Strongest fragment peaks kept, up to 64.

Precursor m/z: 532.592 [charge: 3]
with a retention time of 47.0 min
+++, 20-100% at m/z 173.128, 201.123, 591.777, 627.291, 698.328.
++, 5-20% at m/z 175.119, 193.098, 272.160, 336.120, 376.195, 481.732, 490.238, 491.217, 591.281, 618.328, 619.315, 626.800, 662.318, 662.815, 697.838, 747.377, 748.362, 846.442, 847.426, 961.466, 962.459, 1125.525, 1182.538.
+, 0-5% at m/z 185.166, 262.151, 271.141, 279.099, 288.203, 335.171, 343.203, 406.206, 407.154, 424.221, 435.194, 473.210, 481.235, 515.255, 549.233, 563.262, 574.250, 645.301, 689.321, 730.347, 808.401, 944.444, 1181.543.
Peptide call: SLAAAGYDVEKN[+0.9840]NSR (0.95)
Mods: deamidation on N12; Chemical formula: C66H106N20O26; Cleavages seen: 13 of 14
Fragment matches: 173.128 [a2], 175.119 [y1], 201.123 [b2], 262.151 [y2], 271.141 [internal AAAG], 272.160 [b3], 279.099 [internal YD], 336.120 [internal GYD], 343.203 [b4], 376.195 [y3], 407.154 [internal AGYD], 424.221 [y7^2], 473.210 [y4-H2O], 481.732 [y8^2], 491.217 [y4], 563.262 [y9^2], 591.777 [y10^2], 619.315 [y5], 627.291 [y11^2], 662.815 [y12^2], 689.321 [y13-H2O^2], 698.328 [y13^2], 730.347 [y6-H2O], 748.362 [y6], 847.426 [y7], 944.444 [y8-H2O], 962.459 [y8], 1125.525 [y9], 1182.538 [y10]

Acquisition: This one is from Mus musculus. The protein sample was treated with trypsin for digestion. Fragment spectra were generated by HCD and measured on Orbitrap Exploris 480.